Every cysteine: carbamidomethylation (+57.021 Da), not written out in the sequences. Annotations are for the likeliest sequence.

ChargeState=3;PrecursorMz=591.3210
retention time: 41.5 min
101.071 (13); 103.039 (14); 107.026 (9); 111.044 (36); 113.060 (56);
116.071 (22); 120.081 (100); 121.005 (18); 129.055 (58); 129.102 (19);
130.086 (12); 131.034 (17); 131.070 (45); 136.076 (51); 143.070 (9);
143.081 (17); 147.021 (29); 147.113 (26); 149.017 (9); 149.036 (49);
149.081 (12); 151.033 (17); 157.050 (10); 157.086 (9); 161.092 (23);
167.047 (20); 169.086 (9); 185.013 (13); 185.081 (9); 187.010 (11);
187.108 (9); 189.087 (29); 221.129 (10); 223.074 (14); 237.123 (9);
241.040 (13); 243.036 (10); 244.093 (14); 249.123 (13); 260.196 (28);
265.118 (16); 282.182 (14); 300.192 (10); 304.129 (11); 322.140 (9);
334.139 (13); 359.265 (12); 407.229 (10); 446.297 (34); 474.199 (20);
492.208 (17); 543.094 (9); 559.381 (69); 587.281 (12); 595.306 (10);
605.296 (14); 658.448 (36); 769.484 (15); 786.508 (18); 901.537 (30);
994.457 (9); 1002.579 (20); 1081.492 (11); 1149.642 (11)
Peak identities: 147.113 y1, 260.196 y2, 359.265 y3, 446.297 y4, 559.381 y5, 658.448 y6, 786.508 y7, 901.537 y8, 1002.579 y9, 1149.642 y10, 189.087 b2, 129.102 y1-H2O, 130.086 y1-NH3, 769.484 y7-NH3, 334.139 b3-H2O, 492.208 b5-H2O, 605.296 b6-H2O, 161.092 a2, 187.108 int SV, 221.129 int FT-CO, 237.123 int TY-CO, 244.093 int DQ, 249.123 int FT, 265.118 int TY, 282.182 int VLS-H2O, 300.192 int VLS, 304.129 int YTG-H2O, 322.140 int YTG, 101.071 Q immonium, 120.081 F immonium, 136.076 Y immonium
Sequence: STYTGIFTDQVLSVLK
Match confidence: almost certain
Modifications: none; Precursor mass error: +0.5 ppm; Intensity explained: 53%; Backbone bonds with an ion: 11 of 15; Protein's organism: Homo sapiens; Residues whose order the peaks leave open: S1-T2, Y3-I6

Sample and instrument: organism=Homo sapiens. The sample: material: high density lipoprotein (HDL) particles; clinical group: chronic heart failure, NYHA class IIIb; fraction: SCX salt step 200 mM; method: 2D SCX/RP LC-MS/MS, Q Exactive. Fragmentation technique: HCD.